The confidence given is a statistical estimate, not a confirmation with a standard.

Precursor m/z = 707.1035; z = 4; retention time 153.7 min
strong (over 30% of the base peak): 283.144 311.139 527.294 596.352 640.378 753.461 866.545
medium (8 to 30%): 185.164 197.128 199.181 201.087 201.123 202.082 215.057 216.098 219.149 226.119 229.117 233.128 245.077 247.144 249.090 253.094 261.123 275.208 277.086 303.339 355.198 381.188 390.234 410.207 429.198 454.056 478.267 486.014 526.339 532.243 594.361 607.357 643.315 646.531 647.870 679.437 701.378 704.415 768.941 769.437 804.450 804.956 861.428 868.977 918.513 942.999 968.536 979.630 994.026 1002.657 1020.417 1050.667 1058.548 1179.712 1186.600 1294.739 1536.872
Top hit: YFVTNSETM[Oxidation]EAELDEALILIHDKK
Confidence in the match: 99%
Calculated mass: 2824.3841 Da; Precursor error: +0.3 ppm; Matched intensity: 69%; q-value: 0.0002; From protein: Chaperonin GroEL (groEL, Q8KF02); Observed mass: 2824.385 Da; Peptide ends: one end was not made by the enzyme; Order not fixed by the main ion series: Y1-F2, T4-M9
Annotation:
201.087: internal-EA
201.123: internal-VT
202.082: internal-NS
216.098: internal-TN
219.149: internal-FV-CO
229.117: internal-LD
245.077: internal-DE
247.144: internal-FV
249.090: internal-TM[Oxidation]
253.094: internal-HD
275.208: y2
277.086: internal-M[Oxidation]E
283.144: a2
311.139: b2
381.188: internal-HDK
390.234: y3
410.207: b3
429.198: internal-AELD
527.294: y4
640.378: y5
647.870: y11++
704.415: y12++
753.461: y6
768.941: y13++
769.437: y13++ iso1
804.450: y14++
804.956: y14++ iso1
866.545: y7
868.977: y15++
979.630: y8
1050.667: y9
1179.712: y10
1294.739: y11
1536.872: y13

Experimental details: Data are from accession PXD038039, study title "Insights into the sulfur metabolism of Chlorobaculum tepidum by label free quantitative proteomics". Origin (species): Chlorobaculum tepidum TLS. Sample details: material: whole cell lysate; time: 40 hours post incubation. The enzyme used for digestion was trypsin. Precursors were fragmented using HCD.